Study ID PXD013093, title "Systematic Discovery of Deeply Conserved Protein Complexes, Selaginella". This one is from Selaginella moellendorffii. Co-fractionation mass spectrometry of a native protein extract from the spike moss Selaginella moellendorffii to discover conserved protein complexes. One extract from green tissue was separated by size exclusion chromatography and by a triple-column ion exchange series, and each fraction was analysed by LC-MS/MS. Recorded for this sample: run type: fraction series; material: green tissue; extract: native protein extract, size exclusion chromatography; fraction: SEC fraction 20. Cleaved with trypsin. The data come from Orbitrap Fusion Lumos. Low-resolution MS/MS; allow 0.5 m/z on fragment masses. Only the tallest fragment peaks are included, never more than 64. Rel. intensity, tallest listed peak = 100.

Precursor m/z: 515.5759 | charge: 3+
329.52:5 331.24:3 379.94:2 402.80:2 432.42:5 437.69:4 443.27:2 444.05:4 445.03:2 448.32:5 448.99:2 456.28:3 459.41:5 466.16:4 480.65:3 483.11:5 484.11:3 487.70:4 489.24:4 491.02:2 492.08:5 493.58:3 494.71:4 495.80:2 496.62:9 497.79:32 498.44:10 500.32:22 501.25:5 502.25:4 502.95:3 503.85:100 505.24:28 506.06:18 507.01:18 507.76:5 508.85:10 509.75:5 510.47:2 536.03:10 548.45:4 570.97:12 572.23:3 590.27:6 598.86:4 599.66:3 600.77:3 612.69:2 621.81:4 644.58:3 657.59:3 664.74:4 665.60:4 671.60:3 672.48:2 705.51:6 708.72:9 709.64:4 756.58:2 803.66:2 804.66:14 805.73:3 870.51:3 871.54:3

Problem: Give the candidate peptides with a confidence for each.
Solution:
  ESSTMNHTPQTGVR (confident, 99%)

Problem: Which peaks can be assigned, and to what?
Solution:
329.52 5 unknown
331.24 3 y3
379.94 2 unknown
402.80 2 unknown
432.42 5 unknown
437.69 4 unknown
443.27 2 unknown
444.05 4 unknown
445.03 2 unknown
448.32 5 unknown
448.99 2 unknown
456.28 3 unknown
459.41 5 unknown
466.16 4 unknown
480.65 3 unknown
483.11 5 unknown
484.11 3 unknown
487.70 4 unknown
489.24 4 unknown
491.02 2 unknown
492.08 5 unknown
493.58 3 unknown
494.71 4 unknown
495.80 2 unknown
496.62 9 unknown
497.79 32 unknown
498.44 10 unknown
500.32 22 unknown
501.25 5 unknown
502.25 4 unknown
502.95 3 unknown
503.85 100 unknown
505.24 28 y9^2
506.06 18 unknown
507.01 18 unknown
507.76 5 unknown
508.85 10 unknown
509.75 5 unknown
510.47 2 unknown
536.03 10 b5
548.45 4 unknown
570.97 12 y10^2
572.23 3 unknown
590.27 6 unknown
598.86 4 unknown
599.66 3 unknown
600.77 3 unknown
612.69 2 unknown
621.81 4 unknown
644.58 3 unknown
657.59 3 unknown
664.74 4 unknown
665.60 4 unknown
671.60 3 unknown
672.48 2 unknown
705.51 6 unknown
708.72 9 y13^2
709.64 4 unknown
756.58 2 unknown
803.66 2 unknown
804.66 14 unknown
805.73 3 unknown
870.51 3 unknown
871.54 3 unknown

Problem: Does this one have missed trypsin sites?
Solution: Missed cleavages: none.

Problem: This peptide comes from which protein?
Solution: Serine/threonine-protein phosphatase (SELMODRAFT_268371, D8SBH5), residues 567 to 580; the same sequence is also encoded elsewhere (other genes: 1).

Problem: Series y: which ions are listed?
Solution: y3, y9, y10 and y13.

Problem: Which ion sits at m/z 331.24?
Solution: The identity of the m/z 331.24 peak is y3: the last 3 residues (GVR), charge 1+.